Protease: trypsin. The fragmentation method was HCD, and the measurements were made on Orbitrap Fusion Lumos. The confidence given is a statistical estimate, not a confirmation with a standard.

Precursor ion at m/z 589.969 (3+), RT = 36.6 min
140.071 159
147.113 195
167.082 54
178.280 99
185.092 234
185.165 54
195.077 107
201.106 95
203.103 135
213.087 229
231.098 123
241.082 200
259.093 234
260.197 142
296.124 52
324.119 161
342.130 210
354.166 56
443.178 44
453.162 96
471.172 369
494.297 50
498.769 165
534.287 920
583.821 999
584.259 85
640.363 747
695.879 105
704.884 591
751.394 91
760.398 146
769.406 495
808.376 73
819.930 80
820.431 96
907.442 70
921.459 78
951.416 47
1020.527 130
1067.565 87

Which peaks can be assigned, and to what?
{"y(1) +K": 147.113, "y(2) +L": 260.197, "y(4) +SF": 494.297, "y(8)++": 498.769, "y(9) +A": 1067.565, "y(9)++": 534.287, "y(10)++ +V": 583.821, "y(11)++ +L": 640.363, "y(12)++ +E": 704.884, "y(13)++ +E": 769.406, "y(14)++ +T": 819.930, "b(2) +ET": 231.098, "y(12)-H2O++": 695.879, "y(13)-H2O++": 760.398, "b(2)-H2O": 213.087, "b(3)-H2O": 342.130, "b(4)-H2O": 471.172, "b(5)-H2O": 584.259, "a(2)": 203.103, "int EE-H2O": 241.082, "int EE": 259.093, "y(14)++ M+1": 820.431}

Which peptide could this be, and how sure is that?
ETEELVASRQMSFLK, probability 0.99

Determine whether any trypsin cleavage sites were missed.
1 in total, after R9.

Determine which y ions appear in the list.
y1, y2, y4, y8, y9, y10, y11, y12, y13 and y14.